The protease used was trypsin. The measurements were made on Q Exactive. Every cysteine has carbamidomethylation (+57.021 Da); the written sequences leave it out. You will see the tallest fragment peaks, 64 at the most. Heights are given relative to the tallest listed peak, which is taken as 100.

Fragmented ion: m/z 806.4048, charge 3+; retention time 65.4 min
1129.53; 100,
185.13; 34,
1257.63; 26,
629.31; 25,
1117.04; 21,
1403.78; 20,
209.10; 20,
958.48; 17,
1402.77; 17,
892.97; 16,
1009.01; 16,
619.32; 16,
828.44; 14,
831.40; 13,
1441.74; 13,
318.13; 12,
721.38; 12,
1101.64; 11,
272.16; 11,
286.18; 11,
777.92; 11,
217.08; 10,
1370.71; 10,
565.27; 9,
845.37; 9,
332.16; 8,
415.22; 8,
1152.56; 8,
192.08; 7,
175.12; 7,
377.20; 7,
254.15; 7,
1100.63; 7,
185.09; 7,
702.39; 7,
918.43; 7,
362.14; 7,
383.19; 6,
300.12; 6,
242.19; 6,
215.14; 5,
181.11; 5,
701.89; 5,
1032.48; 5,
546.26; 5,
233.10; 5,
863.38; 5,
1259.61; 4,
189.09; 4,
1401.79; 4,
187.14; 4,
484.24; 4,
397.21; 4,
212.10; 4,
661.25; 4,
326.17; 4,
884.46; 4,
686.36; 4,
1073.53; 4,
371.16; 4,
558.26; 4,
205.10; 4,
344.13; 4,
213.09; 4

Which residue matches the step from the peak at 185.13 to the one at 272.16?
With a residue mass of 87.03, serine (S) matches the gap of 87.03.

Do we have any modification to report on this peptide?
No.

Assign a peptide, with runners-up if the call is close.
LASETMETIAIKPNSPDIEAMR 0.99

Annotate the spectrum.
y10 1129.53; b2 185.13; y11 1257.63; y11 2+ 629.31; y20 2+ 1117.04; y17 2+ 958.48; y16 2+ 892.97; y18 2+ 1009.01; y5 619.32; y15 2+ 828.44; y7 831.40; y13 1441.74; int. SET 318.13; y13 2+ 721.38; b3 272.16; int. TIA 286.18; y14 2+ 777.92; int. SE 217.08; y12 1370.71; y10 2+ 565.27; b8-H2O 845.37; int. ETIA 415.22; y21 2+ 1152.56; y1 175.12; y3 377.20; b3-H2O 254.15; int. SP 185.09; y8 918.43; int. ETM 362.14; b4-H2O 383.19; int. SPD 300.12; int. IK 242.19; int. TI 215.14; y9 1032.48; int. TM 233.10; b8 863.38; int. SE-CO 189.09; int. TI-CO 187.14; b5-H2O 484.24; int. PN 212.10; int. PDI 326.17; y19 2+ 1073.53; int. TM-CO 205.10; int. ETM-H2O 344.13; int. PD 213.09

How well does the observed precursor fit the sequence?
We calculate m/z 806.4065, so the error is -2.2 ppm.

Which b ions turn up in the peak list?
b2, b3 and b8.

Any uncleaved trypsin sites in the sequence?
Missed sites: 0.